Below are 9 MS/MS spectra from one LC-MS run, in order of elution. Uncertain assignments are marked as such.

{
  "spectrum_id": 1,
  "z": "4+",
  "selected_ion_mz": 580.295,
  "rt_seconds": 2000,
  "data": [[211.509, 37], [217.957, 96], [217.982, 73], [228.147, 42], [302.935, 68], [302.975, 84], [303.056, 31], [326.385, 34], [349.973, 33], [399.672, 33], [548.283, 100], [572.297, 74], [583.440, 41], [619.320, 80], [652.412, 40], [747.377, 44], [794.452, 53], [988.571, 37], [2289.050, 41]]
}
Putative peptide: ARPPSGSSKATDLGGTSQAGTSQR isolated at M+1, 0.60; or something else, 0.40
Interpreted peaks: 228.147 is b2 | 548.283 is y5 | 619.320 is y6 | 747.377 is y7

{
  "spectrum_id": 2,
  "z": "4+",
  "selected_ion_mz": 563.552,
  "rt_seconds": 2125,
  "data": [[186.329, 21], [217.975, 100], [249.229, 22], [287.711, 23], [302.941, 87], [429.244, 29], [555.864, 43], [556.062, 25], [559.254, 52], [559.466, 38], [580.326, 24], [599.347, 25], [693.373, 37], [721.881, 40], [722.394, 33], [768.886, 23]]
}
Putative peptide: KHQVSVEGTNQTDVKAVGGPAK isolated at M+1, 0.60; or something else, 0.40
Interpreted peaks: 429.244 is y5 | 580.326 is b5 | 599.347 is y7 | 693.373 is y14++ | 721.881 is y15++

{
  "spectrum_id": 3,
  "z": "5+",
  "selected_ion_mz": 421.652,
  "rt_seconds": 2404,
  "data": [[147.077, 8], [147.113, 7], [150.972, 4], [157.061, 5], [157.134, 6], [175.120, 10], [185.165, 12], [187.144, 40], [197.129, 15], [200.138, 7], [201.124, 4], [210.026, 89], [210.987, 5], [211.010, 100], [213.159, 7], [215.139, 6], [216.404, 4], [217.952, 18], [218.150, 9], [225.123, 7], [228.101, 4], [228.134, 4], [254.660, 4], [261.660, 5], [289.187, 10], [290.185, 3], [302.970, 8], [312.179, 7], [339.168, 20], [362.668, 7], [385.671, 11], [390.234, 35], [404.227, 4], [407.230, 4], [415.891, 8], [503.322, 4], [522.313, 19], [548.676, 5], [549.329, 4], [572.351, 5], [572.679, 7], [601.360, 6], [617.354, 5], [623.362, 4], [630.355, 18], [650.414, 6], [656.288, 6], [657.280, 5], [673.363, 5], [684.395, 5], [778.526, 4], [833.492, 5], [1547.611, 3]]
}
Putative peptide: TLSSASEKPKIKPLTPLHR isolated at M+1, 0.99
Modified residues: none; Source protein: Centrosome-associated protein 350 (CEP350, Q5VT06)
Interpreted peaks: 175.120 is y1 | 187.144 is a2 | 197.129 is b2-H2O | 215.139 is b2 | 261.660 is y4++ | 312.179 is y2 | 522.313 is y4 | 548.676 is y14+++ | 572.351 is y15+++ | 601.360 is y16+++ | 623.362 is y5 | 650.414 is y11++ | 684.395 is b13++ | 833.492 is y7

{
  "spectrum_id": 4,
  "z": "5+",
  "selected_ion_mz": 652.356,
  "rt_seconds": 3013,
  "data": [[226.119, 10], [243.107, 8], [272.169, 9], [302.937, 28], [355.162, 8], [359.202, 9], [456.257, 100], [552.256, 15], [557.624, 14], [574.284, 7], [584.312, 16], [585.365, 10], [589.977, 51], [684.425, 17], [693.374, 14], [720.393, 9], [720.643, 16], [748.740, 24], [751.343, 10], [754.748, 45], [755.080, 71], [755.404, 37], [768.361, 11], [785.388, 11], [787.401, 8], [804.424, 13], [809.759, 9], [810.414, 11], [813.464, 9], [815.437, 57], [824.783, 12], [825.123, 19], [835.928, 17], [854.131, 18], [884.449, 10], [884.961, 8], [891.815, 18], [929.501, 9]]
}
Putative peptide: KIEITVEPSQRPGTAINRSPSPISNQPSPR isolated at M+1, 0.90
Modified residues: none; Source protein: TGF-beta-activated kinase 1 and MAP3K7-binding protein 3 (TAB3, Q8N5C8)
Interpreted peaks: 226.119 is internal QP | 243.107 is internal NQ | 272.169 is y2 | 359.202 is y3 | 456.257 is y4 | 584.312 is y5 | 585.365 is b5 | 684.425 is b6 | 693.374 is b19+++ | 754.748 is b21+++ | 755.080 is b21+++ isotope | 768.361 is y7-NH3 | 785.388 is y7 | 813.464 is b7 | 815.437 is y23+++ | 824.783 is b23+++ | 825.123 is b23+++ isotope | 891.815 is b25+++

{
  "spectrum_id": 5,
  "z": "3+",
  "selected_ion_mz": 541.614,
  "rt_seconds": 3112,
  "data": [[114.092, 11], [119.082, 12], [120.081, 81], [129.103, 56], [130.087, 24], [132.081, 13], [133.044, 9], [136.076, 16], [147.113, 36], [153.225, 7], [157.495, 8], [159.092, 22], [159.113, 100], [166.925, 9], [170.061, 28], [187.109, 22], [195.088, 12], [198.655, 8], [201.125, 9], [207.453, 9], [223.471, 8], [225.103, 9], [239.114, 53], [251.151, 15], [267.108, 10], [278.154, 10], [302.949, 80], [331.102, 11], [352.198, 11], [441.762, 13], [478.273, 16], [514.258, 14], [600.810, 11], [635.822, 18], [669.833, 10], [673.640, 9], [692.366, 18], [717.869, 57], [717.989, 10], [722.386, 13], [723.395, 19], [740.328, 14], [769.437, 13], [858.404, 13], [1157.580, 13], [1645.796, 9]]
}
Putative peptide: THLASDDLYKLSMK isolated at M+1, 0.99
Modified residues: none; Source protein: Ribosome production factor 2 homolog (RPF2, Q9H7B2)
Interpreted peaks: 129.103 is y1-H2O | 130.087 is y1-NH3 | 136.076 is Y immonium | 147.113 is y1 | 239.114 is b2 | 278.154 is y2 | 352.198 is b3 | 441.762 is y7++ | 478.273 is y4 | 635.822 is y11++ | 692.366 is y12++ | 740.328 is b7 | 769.437 is y6

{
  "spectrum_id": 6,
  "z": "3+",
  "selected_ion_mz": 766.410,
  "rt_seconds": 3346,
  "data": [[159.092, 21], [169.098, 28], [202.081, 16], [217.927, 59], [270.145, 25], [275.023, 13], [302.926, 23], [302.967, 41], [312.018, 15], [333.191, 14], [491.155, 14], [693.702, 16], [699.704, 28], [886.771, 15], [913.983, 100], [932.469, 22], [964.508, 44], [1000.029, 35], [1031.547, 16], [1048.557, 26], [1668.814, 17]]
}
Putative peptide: LSPATPTSEGPKVVSVQLGDGTR isolated at M+1, 0.90
Modified residues: none; Source protein: Zinc finger protein 687 (ZNF687, Q8N1G0)
Interpreted peaks: 169.098 is internal PA | 270.145 is internal PAT | 333.191 is y3 | 913.983 is y18++ | 932.469 is y9 | 964.508 is y19++ | 1000.029 is y20++ | 1031.547 is y10 | 1048.557 is y21++

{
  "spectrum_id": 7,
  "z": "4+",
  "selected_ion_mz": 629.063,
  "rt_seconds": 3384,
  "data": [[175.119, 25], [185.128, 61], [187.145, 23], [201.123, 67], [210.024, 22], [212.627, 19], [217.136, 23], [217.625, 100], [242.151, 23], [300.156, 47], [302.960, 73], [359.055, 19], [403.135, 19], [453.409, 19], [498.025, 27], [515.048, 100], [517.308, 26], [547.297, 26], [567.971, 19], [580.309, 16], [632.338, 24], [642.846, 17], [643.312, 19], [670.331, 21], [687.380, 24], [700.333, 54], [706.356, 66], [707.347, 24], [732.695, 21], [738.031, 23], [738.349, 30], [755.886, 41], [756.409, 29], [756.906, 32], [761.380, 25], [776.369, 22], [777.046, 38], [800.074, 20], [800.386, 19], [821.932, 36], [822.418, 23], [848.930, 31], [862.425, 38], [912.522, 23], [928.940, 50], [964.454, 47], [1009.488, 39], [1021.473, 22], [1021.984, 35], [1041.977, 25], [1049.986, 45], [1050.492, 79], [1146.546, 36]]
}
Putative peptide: IADLGNAC(cam)WVHKHFTEDIQTR isolated at M+2, 0.98
Modified residues: carbamidomethylation on C8
Interpreted peaks: 175.119 is y1 | 185.128 is b2 | 242.151 is internal IQ | 300.156 is b3 | 517.308 is y4 | 632.338 is y5 | 643.312 is y15+++ | 700.333 is y17+++ | 706.356 is y11++ | 738.031 is y18+++ | 755.886 is y12++ | 761.380 is y6 | 776.369 is y19+++ | 848.930 is y13++ | 862.425 is y7 | 928.940 is y14++ | 964.454 is y15++ | 1009.488 is y8 | 1021.473 is y16++ | 1049.986 is y17++ | 1050.492 is y17++ isotope | 1146.546 is y9

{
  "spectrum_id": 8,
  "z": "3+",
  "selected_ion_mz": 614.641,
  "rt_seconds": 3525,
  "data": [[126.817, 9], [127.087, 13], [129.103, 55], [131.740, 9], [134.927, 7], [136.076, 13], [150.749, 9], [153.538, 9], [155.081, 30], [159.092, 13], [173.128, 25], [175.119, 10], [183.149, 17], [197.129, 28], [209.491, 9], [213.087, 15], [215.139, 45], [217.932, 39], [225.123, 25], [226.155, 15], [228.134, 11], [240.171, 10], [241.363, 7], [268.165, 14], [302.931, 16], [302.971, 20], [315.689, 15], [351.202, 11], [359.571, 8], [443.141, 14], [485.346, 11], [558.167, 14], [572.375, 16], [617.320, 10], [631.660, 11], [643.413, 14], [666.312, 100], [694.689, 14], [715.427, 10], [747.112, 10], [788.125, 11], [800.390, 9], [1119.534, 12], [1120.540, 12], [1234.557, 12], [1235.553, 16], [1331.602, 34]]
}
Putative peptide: ELGPLPDDDDMASPKLK isolated at M+1, 0.90
Modified residues: none; Source protein: Protein polybromo-1 (PBRM1, Q86U86)
Interpreted peaks: 129.103 is y1-H2O | 215.139 is a2 | 225.123 is b2-H2O | 268.165 is internal LGP | 443.141 is internal PDDD | 485.346 is y4 | 558.167 is internal PDDDD | 572.375 is y5 | 643.413 is y6 | 666.312 is y12++ | 1119.534 is y10 | 1120.540 is y10 isotope | 1234.557 is y11 | 1235.553 is y11 isotope | 1331.602 is y12

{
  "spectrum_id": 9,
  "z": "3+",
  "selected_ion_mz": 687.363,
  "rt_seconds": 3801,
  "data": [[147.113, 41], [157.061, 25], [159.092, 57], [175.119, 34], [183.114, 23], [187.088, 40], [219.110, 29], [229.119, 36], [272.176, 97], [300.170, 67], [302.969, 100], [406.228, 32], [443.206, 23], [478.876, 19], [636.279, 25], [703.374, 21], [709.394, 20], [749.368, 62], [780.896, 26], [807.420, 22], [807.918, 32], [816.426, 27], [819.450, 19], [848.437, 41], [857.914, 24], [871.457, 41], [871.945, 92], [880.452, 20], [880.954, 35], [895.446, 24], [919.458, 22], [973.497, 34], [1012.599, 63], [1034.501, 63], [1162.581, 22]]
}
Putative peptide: LWQQVELKDAVLDDSTAK isolated at M+1, 0.99
Modified residues: none; Source protein: Protein Daple (CCDC88C, Q9P219)
Interpreted peaks: 147.113 is y1 | 159.092 is W immonium | 229.119 is internal VE | 272.176 is a2 | 300.170 is b2 | 406.228 is y4 | 636.279 is y6 | 749.368 is y7 | 807.420 is y15-H2O++ | 807.918 is y15-NH3++ | 816.426 is y15++ | 848.437 is y8 | 871.457 is y16-H2O++ | 871.945 is y16-NH3++ | 880.452 is y16++ | 880.954 is y16++ isotope | 919.458 is y9 | 973.497 is y17++ | 1034.501 is y10 | 1162.581 is y11

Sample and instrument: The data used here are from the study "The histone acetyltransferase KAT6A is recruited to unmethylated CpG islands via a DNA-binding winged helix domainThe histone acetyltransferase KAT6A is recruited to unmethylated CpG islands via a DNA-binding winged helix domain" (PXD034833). The sample comes from Homo sapiens. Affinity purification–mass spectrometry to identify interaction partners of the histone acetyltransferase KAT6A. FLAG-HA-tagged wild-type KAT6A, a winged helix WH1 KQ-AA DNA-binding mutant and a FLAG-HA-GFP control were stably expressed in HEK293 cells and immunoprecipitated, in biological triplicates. Conditions of this sample: strain: HEK293; material: cells; extract: FLAG immunoprecipitation. Protease: trypsin. Instrument: Q Exactive HF; fragmentation: HCD.